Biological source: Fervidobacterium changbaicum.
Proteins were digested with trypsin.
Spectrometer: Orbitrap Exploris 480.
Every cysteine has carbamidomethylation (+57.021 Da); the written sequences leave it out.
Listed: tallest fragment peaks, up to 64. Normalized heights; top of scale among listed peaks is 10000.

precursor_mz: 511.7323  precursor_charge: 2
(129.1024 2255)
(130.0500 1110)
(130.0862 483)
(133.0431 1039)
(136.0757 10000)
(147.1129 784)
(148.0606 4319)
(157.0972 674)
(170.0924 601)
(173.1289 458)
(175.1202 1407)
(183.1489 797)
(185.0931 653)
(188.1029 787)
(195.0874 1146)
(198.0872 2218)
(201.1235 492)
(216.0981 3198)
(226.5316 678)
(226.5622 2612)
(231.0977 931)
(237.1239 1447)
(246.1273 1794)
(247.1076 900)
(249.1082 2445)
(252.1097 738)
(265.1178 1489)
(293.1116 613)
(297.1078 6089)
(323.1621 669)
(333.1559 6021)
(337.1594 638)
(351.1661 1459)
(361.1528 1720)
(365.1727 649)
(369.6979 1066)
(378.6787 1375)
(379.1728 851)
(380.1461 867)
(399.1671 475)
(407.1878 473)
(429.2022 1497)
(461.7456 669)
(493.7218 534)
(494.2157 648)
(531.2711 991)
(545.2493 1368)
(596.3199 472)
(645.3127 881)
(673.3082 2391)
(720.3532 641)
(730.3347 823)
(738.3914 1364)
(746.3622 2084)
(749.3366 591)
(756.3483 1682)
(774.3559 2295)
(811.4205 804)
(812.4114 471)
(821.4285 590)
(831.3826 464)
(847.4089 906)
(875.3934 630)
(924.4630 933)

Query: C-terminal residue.
Glutamate (E)

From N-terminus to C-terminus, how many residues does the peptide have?
The peptide is 8 residues long.

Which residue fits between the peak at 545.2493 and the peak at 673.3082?
Gap: 128.0589 | Match: glutamine (Q) | Residue mass: 128.0586

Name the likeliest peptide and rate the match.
{"CLRDQTTE": 0.98}

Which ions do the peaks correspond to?
  130.0500 y1-H2O
  133.0431 a1
  148.0606 y1
  231.0977 y2-H2O
  246.1273 a2
  249.1082 y2
  337.1594 b5++
  378.6787 b6-H2O++
  379.1728 b6-NH3++
  429.2022 b7-H2O++
  545.2493 b4
  645.3127 a5
  673.3082 b5
  746.3622 a6
  749.3366 y6
  756.3483 b6-H2O
  774.3559 b6

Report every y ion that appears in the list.
y1, y2 and y6.

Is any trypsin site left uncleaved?
Missed after R3; count 1.